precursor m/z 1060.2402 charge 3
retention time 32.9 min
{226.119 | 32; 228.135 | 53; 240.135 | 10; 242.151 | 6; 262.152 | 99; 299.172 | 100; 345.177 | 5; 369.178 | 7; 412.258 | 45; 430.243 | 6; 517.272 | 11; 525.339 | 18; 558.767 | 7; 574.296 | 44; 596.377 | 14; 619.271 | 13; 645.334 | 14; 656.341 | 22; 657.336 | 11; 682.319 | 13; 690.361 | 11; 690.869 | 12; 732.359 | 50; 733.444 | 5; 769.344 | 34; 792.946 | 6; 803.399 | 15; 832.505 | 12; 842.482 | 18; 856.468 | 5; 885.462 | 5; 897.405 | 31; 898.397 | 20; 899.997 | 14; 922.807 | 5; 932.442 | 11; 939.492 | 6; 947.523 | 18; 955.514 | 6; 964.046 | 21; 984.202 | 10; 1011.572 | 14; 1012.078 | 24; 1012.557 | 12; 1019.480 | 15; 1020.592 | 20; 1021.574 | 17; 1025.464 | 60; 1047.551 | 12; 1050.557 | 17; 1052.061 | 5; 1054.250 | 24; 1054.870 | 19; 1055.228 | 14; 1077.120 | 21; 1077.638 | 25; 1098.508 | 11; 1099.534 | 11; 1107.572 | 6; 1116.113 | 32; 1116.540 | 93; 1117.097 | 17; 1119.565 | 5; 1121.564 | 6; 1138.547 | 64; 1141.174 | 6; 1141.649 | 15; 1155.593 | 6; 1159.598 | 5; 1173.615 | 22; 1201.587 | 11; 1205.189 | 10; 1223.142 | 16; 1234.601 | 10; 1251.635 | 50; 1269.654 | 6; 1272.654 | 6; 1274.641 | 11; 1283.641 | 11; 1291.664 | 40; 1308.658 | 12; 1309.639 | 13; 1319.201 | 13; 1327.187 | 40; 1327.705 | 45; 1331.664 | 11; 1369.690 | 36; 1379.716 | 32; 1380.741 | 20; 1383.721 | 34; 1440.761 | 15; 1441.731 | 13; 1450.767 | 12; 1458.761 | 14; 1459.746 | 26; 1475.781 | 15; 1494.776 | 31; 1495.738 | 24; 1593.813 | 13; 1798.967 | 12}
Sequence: NIAIIAHVDHGKTTLVDKLLQQSGTFDSR via the M+1 peak
Confidence: 99%
PTMs: none | Matched intensity: 58% | Backbone bonds with an ion: 19 of 28 | Order not shown by the fragments: N1-I2, G11-L15, G24-D27, S28-R29
Matched peaks: 262.152 -> y2, 682.319 -> y6, 769.344 -> y7, 897.405 -> y8, 1025.464 -> y9, 1138.547 -> y10, 1251.635 -> y11, 1379.716 -> y12, 690.361 -> y12^2, 1494.776 -> y13, 1593.813 -> y14, 1047.551 -> y19^2, 1116.113 -> y20^2, 1173.615 -> y21^2, 1223.142 -> y22^2, 1291.664 -> y23^2, 1327.187 -> y24^2, 1383.721 -> y25^2, 1475.781 -> y27^2, 984.202 -> y27^3, 228.135 -> b2, 299.172 -> b3, 412.258 -> b4, 525.339 -> b5, 596.377 -> b6, 733.444 -> b7, 832.505 -> b8, 947.523 -> b9, 792.946 -> b15^2, 842.482 -> b16^2, 1798.967 -> b17, 899.997 -> b17^2, 964.046 -> b18^2, 1020.592 -> b19^2, 1077.120 -> b20^2, 1141.174 -> b21^2, 1205.189 -> b22^2, 1458.761 -> b27^2, 1234.601 -> y11-17, 1107.572 -> y20-17^2, 955.514 -> b18-17^2, 1011.572 -> b19-18^2, 1012.078 -> b19-17^2, 1319.201 -> b25-17^2, 1054.250 -> precursor-17^3, 242.151 -> internal-LQ, 690.869 -> y12^2 isotope

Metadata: enzyme=trypsin. Fragmentation: HCD; instrument: Q Exactive.